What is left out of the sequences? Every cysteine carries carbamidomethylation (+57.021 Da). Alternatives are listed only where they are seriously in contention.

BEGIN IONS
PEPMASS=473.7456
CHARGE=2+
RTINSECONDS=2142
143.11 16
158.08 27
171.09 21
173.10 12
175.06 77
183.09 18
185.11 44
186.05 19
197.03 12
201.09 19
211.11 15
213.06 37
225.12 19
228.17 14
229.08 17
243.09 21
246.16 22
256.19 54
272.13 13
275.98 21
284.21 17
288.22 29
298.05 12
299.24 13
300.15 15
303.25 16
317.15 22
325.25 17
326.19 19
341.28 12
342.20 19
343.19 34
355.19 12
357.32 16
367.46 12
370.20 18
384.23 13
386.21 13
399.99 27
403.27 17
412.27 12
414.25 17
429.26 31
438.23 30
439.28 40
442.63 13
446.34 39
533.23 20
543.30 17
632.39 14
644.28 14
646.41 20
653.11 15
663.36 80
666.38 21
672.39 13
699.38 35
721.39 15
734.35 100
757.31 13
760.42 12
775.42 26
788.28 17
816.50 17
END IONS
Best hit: VLANDMQR (0.85)
Mods: none; Formula: C38H67N13O13S; Calculated mass: 945.4702 Da; Intensity explained: 31%; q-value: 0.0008; Source protein: Branchpoint-bridging protein (CGC20_19440, A0A3Q8IJ64); Protein's organism: Leishmania donovani; Precursor neutral mass: 945.477 Da; Residues whose order the peaks leave open: V1-L2, N4-M6
Ion assignments: {"y1-NH3": 158.08, "y1": 175.06, "a2": 185.11, "b2": 213.06, "a3": 256.19, "b3": 284.21, "y2": 303.25, "b6": 644.28, "y5": 663.36, "y6": 734.35}

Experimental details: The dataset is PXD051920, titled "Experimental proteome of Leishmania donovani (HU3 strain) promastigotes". This one is from Leishmania donovani. Deep proteome profiling of Leishmania donovani HU3 promastigotes used for proteogenomic re-annotation of the genome, including new protein-coding genes, N-terminal extensions and post-translational modifications. A single cultured sample was digested by different procedures (S-Trap or in-gel, trypsin or chymotrypsin) and analysed by LC-MS/MS; there are no experimental groups. The sample: strain: HU3; material: promastigote cells; time: mid-logarithmic growth phase; medium: RPMI with 10% fetal bovine serum and hemin. The proteins had been digested by trypsin. Spectrometer: LTQ Orbitrap Velos. Expect fragment mass errors of up to 0.5 m/z.